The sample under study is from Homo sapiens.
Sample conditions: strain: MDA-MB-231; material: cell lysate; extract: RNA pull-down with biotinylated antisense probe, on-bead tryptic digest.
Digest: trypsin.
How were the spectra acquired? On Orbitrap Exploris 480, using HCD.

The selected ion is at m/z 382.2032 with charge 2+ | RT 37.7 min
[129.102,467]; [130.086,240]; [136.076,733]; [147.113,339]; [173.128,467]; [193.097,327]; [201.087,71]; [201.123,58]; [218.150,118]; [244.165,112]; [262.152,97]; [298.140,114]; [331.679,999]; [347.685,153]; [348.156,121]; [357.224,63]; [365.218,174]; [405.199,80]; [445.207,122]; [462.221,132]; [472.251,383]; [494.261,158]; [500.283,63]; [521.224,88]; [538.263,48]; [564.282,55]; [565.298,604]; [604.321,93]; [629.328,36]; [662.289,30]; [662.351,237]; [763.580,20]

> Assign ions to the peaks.
y6^2 (331.679) | y5 (565.298) | y1-H2O (129.102) | y1 (147.113) | y1-NH3 (130.086) | y6 (662.351) | y3 (365.218) | y4 (494.261) | internal PAEF (445.207) | internal AEF (348.156) | y2 (218.150) | internal PAE (298.140) | internal AE (201.087) | y2-NH3 (201.123)

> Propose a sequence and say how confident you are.
TPAEFAK
Conf.: confident
Alternative assignments: none close